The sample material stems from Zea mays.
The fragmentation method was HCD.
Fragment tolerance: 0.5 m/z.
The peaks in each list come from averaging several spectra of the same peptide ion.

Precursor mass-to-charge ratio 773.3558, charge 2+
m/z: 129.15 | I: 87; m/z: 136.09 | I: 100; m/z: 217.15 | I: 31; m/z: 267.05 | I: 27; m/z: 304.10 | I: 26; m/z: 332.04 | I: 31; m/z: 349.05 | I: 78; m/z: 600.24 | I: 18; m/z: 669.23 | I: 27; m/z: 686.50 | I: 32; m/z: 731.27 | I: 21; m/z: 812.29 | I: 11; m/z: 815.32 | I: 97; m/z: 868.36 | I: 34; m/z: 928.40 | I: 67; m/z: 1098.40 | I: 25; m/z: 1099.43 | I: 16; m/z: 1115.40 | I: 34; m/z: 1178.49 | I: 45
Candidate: YGM(ox)SYIHETVW(ox)K
Posterior probability: 0.99
Formula: C71H100N16O21S
Theoretical neutral mass: 1544.6970 Da
Cleavages seen: 6 of 11
Taxon: Zea mays
Residues whose order the peaks leave open: Y1-M3, S4-Y5, E8-T9, W11-K12
Labelled peaks: y2 = 349.05 | y6 = 815.32 | y7 = 928.40 | y9 = 1178.49 | b6 = 731.27 | b7 = 868.36 | b9 = 1098.40 | y1-H2O = 129.15 | y2-NH3 = 332.04 | b5-H2O = 600.24 | b9 isotope = 1099.43